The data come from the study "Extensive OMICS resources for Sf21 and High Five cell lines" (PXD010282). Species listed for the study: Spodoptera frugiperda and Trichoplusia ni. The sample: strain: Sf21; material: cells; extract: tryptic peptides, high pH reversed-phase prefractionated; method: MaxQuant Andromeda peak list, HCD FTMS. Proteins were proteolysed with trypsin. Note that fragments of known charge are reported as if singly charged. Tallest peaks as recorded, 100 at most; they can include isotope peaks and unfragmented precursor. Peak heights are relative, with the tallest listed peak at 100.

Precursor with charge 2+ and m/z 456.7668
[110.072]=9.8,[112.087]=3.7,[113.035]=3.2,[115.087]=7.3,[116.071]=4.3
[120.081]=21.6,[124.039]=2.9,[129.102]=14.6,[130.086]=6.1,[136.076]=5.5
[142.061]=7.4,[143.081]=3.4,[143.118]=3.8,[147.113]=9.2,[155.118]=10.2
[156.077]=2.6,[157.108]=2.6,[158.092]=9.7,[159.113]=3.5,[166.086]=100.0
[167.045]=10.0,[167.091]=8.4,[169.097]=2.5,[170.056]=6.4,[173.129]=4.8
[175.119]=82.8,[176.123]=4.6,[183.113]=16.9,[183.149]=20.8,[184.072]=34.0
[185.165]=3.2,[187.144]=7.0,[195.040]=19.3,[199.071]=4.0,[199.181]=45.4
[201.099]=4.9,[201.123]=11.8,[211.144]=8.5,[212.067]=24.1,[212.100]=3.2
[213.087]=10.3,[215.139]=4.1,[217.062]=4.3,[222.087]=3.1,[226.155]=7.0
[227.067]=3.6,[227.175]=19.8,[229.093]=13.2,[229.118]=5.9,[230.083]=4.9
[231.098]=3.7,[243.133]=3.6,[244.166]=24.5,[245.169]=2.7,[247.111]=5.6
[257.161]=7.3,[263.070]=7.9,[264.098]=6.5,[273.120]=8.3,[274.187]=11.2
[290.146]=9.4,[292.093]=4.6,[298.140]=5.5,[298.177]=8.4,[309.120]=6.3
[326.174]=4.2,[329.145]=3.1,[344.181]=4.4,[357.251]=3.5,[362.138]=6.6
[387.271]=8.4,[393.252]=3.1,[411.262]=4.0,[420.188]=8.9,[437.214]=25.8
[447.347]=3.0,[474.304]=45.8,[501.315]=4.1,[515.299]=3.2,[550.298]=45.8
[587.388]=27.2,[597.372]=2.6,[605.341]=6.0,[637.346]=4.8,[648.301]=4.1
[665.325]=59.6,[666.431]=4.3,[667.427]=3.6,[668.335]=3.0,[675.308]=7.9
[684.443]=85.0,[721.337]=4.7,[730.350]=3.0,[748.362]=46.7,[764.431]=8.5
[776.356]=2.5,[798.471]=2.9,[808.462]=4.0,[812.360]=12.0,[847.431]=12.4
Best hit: NNPLSIVR
Assignment confidence: confident, 99%
Elemental formula: C39H69N13O12 | Precursor error: +0.2 ppm | Share of listed intensity explained: 29% | Backbone bonds with an ion: 6 of 7 | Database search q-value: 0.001
Peaks accounted for: 684.443 [y6+] | 175.119 [y1+] | 474.304 [y4+] | 587.388 [y5+] | 212.067 [b2-NH3+] | 229.093 [b2+] | 274.187 [y2+] | 158.092 [y1-NH3+] | 298.177 [int PLS] | 387.271 [y3+] | 257.161 [y2-NH3+] | 309.120 [b3-NH3+] | 201.099 [a2+] | 176.123 [y1+ M+1] | 666.431 [y6-H2O+] | 411.262 [int PLSI] | 112.087 [imm R-NH3] | 157.108 [y1-H2O+]